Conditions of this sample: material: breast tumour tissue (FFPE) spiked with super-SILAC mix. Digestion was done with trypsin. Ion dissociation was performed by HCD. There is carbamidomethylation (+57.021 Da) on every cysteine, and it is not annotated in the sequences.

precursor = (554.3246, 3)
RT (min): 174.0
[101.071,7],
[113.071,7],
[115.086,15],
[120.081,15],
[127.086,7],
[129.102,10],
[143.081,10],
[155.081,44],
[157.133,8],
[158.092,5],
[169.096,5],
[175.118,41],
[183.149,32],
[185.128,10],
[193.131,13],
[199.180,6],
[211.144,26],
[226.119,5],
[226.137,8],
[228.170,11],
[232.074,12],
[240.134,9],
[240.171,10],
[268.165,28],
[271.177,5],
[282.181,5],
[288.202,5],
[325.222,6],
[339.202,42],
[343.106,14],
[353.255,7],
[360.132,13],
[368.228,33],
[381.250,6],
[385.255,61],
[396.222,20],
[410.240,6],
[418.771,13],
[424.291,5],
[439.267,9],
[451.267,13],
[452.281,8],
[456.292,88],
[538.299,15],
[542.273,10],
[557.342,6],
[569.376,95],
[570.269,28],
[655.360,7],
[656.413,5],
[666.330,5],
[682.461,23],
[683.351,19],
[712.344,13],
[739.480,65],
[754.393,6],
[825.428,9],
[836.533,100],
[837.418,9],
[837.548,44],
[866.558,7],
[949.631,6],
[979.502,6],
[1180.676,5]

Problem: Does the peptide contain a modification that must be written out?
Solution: Yes - carbamylation on the N-terminus.

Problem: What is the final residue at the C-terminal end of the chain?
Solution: Arginine (R).

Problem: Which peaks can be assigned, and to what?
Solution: 175.118 y1 +R | 288.202 y2 +L | 385.255 y3 +P | 193.131 y3^2 | 456.292 y4 +A | 569.376 y5 +L | 682.461 y6 +L | 739.480 y7 +G | 836.533 y8 +P | 418.771 y8^2 | 396.222 b4 | 712.344 b7 +QGM | 825.428 b8 +L | 979.502 b10 +PG | 271.177 y2-NH3 | 368.228 y3-NH3 | 439.267 y4-NH3 | 158.092 a2 | 127.086 internal-PG-CO | 155.081 internal-PG | 157.133 internal-LA-CO | 169.096 internal-AP | 183.149 internal-PL-CO | 185.128 internal-LA | 211.144 internal-PL | 268.165 internal-LPG | 282.181 internal-APL | 339.202 internal-PLQ | 381.250 internal-LPGL | 410.240 internal-APLQ | 101.071 Imm-Q

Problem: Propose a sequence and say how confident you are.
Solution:
- (+43.01)-AAPLQGMLPGLLAPLR [near certain, 99%]

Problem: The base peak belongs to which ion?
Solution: Peak at m/z 836.533, assigned y8: the last 8 residues (PGLLAPLR), charge 1+.

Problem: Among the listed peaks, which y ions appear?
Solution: y1, y2, y3, y4, y5, y6, y7 and y8.

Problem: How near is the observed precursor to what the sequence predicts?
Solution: Calculated m/z: 554.3238; error: +1.5 ppm.

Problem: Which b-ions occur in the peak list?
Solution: b4, b7, b8 and b10.